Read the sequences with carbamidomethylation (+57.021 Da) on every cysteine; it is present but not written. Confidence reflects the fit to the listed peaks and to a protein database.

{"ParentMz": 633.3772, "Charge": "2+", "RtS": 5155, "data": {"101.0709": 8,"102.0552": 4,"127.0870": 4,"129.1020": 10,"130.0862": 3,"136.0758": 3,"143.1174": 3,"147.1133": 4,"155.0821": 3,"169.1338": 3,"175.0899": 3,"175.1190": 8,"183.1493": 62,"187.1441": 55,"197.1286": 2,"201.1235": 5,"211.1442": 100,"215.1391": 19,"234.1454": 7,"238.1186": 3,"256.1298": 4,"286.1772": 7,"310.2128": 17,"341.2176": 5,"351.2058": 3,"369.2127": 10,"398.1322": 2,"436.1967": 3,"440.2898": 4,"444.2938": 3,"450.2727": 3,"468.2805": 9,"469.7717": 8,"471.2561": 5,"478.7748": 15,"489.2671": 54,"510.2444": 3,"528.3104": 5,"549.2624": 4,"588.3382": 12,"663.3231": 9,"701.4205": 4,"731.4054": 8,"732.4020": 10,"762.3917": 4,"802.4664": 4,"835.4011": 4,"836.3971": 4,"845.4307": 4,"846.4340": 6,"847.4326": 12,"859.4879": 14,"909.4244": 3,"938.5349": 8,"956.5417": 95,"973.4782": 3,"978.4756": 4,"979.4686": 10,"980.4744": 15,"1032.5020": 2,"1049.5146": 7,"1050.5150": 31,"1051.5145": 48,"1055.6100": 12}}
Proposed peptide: PIVPGTIVPSGTK
Estimated probability: 99%
Alternative assignments: -
Mods: none; Mass error: +0.6 ppm; Intensity explained: 68%; Bond coverage: 8 of 12; From protein: Probable 2-methylcitrate dehydratase (PDH1, Q12428); Position in protein: 88-100; Protein's organism: Saccharomyces cerevisiae; Measured neutral mass: 1264.740 Da
Peak labels: 127.0870: int. PG-CO; 129.1020: y1-H2O; 130.0862: y1-NH3; 147.1133: y1; 155.0821: int. PG; 169.1338: int. VP-CO; 183.1493: a2; 187.1441: int. TI-CO; 197.1286: int. VP; 211.1442: b2; 215.1391: int. TI; 238.1186: int. PGT-H2O; 256.1298: int. PGT; 310.2128: b3; 369.2127: int. PGTI; 468.2805: int. PGTIV; 469.7717: y10-H2O²⁺; 471.2561: y5-H2O; 478.7748: y10²⁺; 489.2671: y5; 528.3104: y11²⁺; 588.3382: y6; 701.4205: y7; 802.4664: y8; 859.4879: y9; 938.5349: y10-H2O; 956.5417: y10; 1055.6100: y11

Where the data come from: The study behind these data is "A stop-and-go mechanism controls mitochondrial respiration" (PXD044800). The sample comes from Saccharomyces cerevisiae. Conditions of this sample: material: mitochondria. Enzymatic digestion was performed using trypsin. Instrument used: Orbitrap Exploris 480.